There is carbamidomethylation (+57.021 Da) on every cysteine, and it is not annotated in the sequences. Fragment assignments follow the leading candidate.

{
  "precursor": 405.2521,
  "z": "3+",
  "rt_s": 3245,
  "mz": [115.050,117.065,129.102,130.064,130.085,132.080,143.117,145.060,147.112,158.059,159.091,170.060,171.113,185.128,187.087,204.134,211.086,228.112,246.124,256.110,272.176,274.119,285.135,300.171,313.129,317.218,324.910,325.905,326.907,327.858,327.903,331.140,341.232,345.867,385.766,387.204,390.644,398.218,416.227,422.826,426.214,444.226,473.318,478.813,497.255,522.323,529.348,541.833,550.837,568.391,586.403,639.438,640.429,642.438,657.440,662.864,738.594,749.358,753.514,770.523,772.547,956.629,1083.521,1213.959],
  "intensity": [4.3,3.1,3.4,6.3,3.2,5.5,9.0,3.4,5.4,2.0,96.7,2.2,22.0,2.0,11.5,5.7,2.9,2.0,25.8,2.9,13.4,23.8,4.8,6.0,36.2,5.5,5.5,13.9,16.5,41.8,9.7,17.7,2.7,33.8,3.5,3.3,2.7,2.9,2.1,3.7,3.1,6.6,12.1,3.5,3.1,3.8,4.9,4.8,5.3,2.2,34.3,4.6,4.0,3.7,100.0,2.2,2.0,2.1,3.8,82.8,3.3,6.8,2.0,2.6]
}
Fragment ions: 147.11 (y1 +K), 204.13 (y2 +G), 317.22 (y3 +I), 473.32 (y4 +R), 586.40 (y5 +I), 657.44 (y6 +A), 770.52 (y7 +L), 385.77 (y7^2+), 522.32 (y9^2+ +SW), 550.84 (y10^2+ +G), 171.11 (b2 +LG), 444.23 (b4 +SW), 129.10 (y1-H2O), 130.09 (y1-NH3), 426.21 (b4-H2O), 143.12 (a2), 416.23 (a4), 117.07 (GS-CO internal), 145.06 (GS internal), 185.13 (LA internal), 246.12 (SW-CO internal), 256.11 (SW-H2O internal), 272.18 (WL-CO internal), 274.12 (SW internal), 300.17 (WL internal), 313.13 (GSW-H2O internal), 331.14 (GSW internal), 341.23 (AIR internal), 387.20 (SWL internal), 159.09 (W immonium)
Proposed peptide: LGSWLAIRIGK
Assignment confidence: firm
Modified residues: none | Calculated mass: 1212.7343 Da | Error: +0.2 ppm | Explained intensity: 71% | Organism: Homo sapiens | Observed mass: 1212.734 Da | Order not shown by the fragments: S3-W4

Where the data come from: The sample was obtained from Homo sapiens. Proteolysis was carried out with trypsin. MS2 fragmentation method: HCD.